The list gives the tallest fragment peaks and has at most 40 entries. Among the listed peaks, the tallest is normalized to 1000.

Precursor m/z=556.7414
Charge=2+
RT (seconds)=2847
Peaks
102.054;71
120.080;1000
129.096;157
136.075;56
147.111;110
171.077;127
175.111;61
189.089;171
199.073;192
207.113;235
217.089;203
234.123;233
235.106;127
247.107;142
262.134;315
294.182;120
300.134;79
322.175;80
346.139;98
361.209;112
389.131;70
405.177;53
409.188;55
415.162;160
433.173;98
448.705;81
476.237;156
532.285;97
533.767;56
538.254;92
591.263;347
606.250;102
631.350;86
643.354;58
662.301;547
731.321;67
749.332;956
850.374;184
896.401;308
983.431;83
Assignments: 102.054 a1 | 120.080 imm F | 147.111 y1 | 189.089 a2 | 199.073 b2-18 | 346.139 b3-18 | 361.209 y3 | 389.131 internal SADD | 433.173 b4-18 | 448.705 y8^2+ | 476.237 y4 | 591.263 y5 | 662.301 y6 | 731.321 y7-18 | 749.332 y7 | 896.401 y8 | 983.431 y9
Peptide call: ESFSADDVDK
P(correct): 99%
PTMs: none
Elemental formula: C46H69N11O21
Calculated monoisotopic mass: 1111.4669 Da
Share of listed intensity explained: 61%
Protein: GLOBIN domain-containing protein (HPBE_LOCUS14590, A0A183G0G6)
Species: Heligmosomoides polygyrus
Measured neutral mass: 1111.468 Da
Specificity: one end was not made by the enzyme

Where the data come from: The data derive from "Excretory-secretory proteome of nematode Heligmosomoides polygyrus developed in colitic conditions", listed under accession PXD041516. The sample was taken from Heligmosomoides polygyrus bakeri. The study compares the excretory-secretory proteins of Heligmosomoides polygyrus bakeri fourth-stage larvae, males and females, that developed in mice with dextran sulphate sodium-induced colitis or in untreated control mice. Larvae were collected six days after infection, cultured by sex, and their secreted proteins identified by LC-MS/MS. The sample: material: excretory-secretory products; time: L4 stage (6 days post infection). Digestion of the proteins employed trypsin. Run on LTQ Orbitrap Elite.